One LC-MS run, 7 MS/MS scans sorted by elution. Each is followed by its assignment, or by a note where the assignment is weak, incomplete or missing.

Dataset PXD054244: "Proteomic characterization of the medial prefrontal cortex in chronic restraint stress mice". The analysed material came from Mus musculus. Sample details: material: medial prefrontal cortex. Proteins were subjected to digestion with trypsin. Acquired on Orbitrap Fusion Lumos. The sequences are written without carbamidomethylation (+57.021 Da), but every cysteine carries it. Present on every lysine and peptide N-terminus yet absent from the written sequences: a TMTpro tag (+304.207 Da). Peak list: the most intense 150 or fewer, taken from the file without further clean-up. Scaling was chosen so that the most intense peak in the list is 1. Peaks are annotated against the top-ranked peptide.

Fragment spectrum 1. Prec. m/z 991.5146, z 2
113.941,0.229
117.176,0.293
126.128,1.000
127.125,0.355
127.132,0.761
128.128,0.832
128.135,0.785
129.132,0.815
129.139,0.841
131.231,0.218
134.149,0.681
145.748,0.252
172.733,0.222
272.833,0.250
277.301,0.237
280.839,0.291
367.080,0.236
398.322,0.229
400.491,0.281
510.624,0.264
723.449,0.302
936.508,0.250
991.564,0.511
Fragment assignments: tag reporter (126.128); tag reporter (127.125); tag reporter (127.132); tag reporter (128.128); tag reporter (128.135); tag reporter (129.132); tag reporter (129.139); tag reporter (134.149); b5 (936.508)
Peptide call: LEFNQAM(+15.99)DDFK
Est. probability: 0.25
Competing matches: n/a

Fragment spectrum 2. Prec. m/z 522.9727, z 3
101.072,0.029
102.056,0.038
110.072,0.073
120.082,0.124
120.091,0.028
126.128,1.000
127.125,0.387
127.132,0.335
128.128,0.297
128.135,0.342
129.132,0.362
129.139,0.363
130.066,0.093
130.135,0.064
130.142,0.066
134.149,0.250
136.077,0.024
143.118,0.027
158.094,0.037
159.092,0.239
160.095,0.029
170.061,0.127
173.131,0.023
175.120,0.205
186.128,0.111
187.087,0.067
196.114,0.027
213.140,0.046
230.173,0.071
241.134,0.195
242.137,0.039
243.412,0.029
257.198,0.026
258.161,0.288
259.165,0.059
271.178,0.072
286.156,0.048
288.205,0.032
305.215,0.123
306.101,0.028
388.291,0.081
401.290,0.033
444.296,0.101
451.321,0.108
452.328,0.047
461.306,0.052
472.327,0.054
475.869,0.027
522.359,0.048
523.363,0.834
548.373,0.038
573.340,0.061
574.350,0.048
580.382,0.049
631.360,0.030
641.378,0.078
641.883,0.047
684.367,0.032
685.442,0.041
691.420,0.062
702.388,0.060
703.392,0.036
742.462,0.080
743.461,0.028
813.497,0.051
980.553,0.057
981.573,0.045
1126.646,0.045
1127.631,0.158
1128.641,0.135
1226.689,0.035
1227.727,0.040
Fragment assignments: nothing assigned
Peptide call: no reliable match

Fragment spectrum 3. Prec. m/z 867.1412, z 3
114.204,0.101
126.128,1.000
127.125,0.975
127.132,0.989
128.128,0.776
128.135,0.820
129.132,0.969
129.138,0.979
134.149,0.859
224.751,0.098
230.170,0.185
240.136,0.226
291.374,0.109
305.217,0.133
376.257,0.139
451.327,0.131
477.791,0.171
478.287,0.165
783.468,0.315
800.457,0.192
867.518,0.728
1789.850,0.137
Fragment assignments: nothing assigned
Peptide call: unknown

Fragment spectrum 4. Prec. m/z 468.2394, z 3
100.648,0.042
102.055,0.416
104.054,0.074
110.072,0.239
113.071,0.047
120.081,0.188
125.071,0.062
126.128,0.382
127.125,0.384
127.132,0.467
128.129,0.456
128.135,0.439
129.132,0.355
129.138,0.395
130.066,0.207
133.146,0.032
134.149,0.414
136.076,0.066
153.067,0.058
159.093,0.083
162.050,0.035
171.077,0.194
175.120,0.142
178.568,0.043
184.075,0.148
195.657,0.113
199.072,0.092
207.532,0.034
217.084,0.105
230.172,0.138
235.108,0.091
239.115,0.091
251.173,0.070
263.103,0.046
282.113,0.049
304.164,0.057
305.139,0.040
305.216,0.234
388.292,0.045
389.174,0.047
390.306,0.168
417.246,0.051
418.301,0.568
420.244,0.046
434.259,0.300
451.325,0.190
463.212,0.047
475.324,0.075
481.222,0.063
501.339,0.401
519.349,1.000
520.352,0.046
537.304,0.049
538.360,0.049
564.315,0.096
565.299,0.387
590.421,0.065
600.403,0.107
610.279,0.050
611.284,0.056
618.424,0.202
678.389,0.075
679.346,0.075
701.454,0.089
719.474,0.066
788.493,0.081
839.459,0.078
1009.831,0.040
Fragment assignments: nothing assigned
Peptide call: no reliable match

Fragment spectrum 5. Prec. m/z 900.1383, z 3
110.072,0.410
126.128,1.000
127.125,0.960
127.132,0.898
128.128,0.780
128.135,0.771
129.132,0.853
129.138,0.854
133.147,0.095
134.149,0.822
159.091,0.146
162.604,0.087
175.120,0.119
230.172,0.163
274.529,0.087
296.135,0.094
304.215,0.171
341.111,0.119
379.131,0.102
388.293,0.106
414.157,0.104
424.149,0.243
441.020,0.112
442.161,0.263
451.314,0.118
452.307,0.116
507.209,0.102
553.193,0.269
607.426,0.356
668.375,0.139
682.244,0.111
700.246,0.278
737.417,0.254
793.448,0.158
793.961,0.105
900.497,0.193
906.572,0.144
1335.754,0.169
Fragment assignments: nothing assigned
Peptide call: no reliable match

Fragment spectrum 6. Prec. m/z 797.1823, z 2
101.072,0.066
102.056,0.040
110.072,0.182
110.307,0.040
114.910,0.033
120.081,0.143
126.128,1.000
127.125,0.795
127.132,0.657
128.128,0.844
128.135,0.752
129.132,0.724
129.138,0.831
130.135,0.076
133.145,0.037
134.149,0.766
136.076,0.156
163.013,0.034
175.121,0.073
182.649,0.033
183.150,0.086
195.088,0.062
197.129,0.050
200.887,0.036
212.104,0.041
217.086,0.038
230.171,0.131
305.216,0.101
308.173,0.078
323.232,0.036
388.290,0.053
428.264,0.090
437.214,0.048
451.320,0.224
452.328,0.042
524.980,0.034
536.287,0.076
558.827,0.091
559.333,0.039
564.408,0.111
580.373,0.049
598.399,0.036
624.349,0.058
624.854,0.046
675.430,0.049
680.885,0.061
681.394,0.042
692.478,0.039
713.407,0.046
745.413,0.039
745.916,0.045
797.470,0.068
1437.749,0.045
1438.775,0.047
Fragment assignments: nothing assigned
Peptide call: unidentified

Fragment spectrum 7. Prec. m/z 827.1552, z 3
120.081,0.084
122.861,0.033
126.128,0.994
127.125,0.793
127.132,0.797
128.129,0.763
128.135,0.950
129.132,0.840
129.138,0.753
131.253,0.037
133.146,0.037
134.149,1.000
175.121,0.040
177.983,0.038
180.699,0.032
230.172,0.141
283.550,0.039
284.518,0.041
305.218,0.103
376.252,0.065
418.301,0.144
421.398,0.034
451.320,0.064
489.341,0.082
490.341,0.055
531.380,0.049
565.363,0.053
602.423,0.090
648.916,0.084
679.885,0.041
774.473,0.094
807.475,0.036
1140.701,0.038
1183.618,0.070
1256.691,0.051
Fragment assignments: nothing assigned
Peptide call: no confident match